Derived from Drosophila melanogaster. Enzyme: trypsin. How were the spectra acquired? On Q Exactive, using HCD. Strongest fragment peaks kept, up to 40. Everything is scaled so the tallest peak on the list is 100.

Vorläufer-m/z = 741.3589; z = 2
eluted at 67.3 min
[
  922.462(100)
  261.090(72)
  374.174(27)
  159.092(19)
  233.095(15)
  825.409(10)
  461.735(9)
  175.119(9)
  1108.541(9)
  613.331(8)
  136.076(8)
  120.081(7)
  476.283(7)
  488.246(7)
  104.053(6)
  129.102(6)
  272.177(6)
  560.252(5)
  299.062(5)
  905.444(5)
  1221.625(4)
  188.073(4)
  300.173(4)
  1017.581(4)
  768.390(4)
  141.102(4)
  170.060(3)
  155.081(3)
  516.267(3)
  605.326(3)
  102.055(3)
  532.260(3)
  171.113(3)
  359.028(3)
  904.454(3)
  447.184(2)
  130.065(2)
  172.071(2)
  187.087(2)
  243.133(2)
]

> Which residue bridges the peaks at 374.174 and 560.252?
Taking the difference yields 186.078, in agreement with tryptophan (W), residue mass 186.079.

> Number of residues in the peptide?
12 residues long.

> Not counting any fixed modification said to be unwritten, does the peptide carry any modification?
Modifications to report: none.

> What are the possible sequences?
MELWPGYETSIR (prob. 0.99)

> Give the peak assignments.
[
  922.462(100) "y8"
  261.090(72) "b2"
  374.174(27) "b3"
  159.092(19) "imm. W"
  233.095(15) "a2"
  825.409(10) "y7"
  461.735(9) "y8(2+)"
  175.119(9) "y1"
  1108.541(9) "y9"
  613.331(8) "?"
  136.076(8) "imm. Y"
  120.081(7) "?"
  476.283(7) "y4"
  488.246(7) "?"
  104.053(6) "imm. M"
  129.102(6) "?"
  272.177(6) "?"
  560.252(5) "b4"
  299.062(5) "?"
  905.444(5) "y8-NH3"
  1221.625(4) "y10"
  188.073(4) "?"
  300.173(4) "?"
  1017.581(4) "?"
  768.390(4) "y6"
  141.102(4) "?"
  170.060(3) "?"
  155.081(3) "internal PG"
  516.267(3) "?"
  605.326(3) "y5"
  102.055(3) "imm. E"
  532.260(3) "a4"
  171.113(3) "?"
  359.028(3) "?"
  904.454(3) "y8-H2O"
  447.184(2) "internal PGYE"
  130.065(2) "?"
  172.071(2) "?"
  187.087(2) "?"
  243.133(2) "internal EL"
]

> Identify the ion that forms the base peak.
Peak at m/z 922.462, assigned y8: the last 8 residues (PGYETSIR), charge 1+.

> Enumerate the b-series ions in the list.
b2, b3 and b4.

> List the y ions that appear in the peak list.
y1, y4, y5, y6, y7, y8, y9 and y10.

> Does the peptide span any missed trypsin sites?
None present.